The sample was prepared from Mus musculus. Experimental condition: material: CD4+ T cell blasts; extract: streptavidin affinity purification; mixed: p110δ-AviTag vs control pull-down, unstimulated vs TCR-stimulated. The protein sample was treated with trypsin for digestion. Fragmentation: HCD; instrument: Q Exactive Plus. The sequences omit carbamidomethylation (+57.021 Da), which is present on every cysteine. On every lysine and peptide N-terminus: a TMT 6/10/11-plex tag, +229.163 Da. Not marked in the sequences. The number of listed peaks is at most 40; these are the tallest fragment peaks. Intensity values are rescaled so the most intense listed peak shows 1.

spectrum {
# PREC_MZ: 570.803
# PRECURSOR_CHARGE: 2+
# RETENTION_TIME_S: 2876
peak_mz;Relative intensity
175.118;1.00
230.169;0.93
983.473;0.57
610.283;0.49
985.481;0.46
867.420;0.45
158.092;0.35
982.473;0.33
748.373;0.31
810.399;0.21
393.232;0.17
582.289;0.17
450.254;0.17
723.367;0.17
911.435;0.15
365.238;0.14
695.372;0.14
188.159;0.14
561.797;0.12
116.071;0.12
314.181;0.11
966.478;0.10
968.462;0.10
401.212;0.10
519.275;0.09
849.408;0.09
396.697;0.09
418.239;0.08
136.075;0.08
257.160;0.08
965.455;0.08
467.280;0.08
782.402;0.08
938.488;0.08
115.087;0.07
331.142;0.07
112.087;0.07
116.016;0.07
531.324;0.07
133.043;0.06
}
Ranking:
  YGCLSGVR [confident, 99%]
PTMs: only the fixed ones | Molecular formula: C46[13C]4H82N13[15N]O14S | Calculated monoisotopic mass: 1139.5960 Da | Share of listed intensity explained: 69% | Precursor neutral mass: 1139.591 Da | Order taken from the database: none
Annotation:
* 112.087 = Imm-R-NH3
* 133.043 = Imm-C(cam)
* 136.075 = Imm-Y
* 158.092 = y1-NH3+
* 175.118 = y1+
* 230.169 = intact tag
* 257.160 = y2-NH3+
* 314.181 = y3-NH3+
* 331.142 = int(GCL)
* 365.238 = a1+
* 393.232 = b1+
* 401.212 = y4-NH3+
* 418.239 = y4+
* 450.254 = b2+
* 531.324 = y5+
* 561.797 = p-H2O++
* 582.289 = a3+
* 610.283 = b3+
* 695.372 = a4+
* 723.367 = b4+
* 748.373 = y7+
* 782.402 = a5+
* 810.399 = b5+
* 849.408 = b6-H2O+
* 867.420 = b6+